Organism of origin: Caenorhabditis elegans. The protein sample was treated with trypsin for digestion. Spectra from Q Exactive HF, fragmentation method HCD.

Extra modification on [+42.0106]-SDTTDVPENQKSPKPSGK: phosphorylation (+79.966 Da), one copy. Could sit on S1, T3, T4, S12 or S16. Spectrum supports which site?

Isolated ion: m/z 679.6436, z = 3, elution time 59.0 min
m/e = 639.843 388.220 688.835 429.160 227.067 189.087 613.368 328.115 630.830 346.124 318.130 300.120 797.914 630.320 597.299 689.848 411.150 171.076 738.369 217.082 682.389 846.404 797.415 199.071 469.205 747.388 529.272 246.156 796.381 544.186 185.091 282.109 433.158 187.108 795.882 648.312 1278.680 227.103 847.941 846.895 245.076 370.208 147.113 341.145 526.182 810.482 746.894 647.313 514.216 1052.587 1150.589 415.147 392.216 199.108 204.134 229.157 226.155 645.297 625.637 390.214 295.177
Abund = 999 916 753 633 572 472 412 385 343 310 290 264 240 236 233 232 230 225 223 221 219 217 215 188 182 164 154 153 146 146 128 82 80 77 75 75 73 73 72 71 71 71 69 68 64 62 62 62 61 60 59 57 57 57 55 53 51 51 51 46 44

Fits S12, not S16: y4 at 388.220 and y6 at 613.368. The ions y12^2+ at 688.835, y13^2+ at 738.369 and y14^2+ at 795.882 fit S12 and not T4. The ions b3 at 346.124, y12^2+ at 688.835 and y13^2+ at 738.369 fit S12 and not T3. Site = S12; peptide = [+42.0106]-SDTTDVPENQKS[+79.9663]PKPSGK.

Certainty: firm
Peak labels: 639.843 [y12-H3PO4^2+], 388.220 [y4], 688.835 [y12^2+], 429.160 [b4-H2O], 227.067 [b2-H2O], 613.368 [y6], 328.115 [b3-H2O], 346.124 [b3], 318.130 [a3], 797.914 [y15-H3PO4^2+ 13C], 597.299 [int(PENQK)], 738.369 [y13^2+], 217.082 [a2], 682.389 [y7-H3PO4], 846.404 [y15^2+], 797.415 [y15-H3PO4^2+], 469.205 [int(PENQ)], 544.186 [b5-H2O], 185.091 [int(PS)], 433.158 [int(DTTD)], 187.108 [y2-NH3], 795.882 [y14^2+], 1278.680 [y12-H3PO4], 227.103 [int(PE)], 847.941 [y16-H3PO4^2+], 245.076 [b2], 370.208 [y4-H2O], 147.113 [y1], 341.145 [int(PEN)], 810.482 [y8-H3PO4], 746.894 [y14-H3PO4^2+], 1052.587 [y10-H3PO4], 199.108 [int(PE-CO)], 204.134 [y2], 226.155 [int(PK)]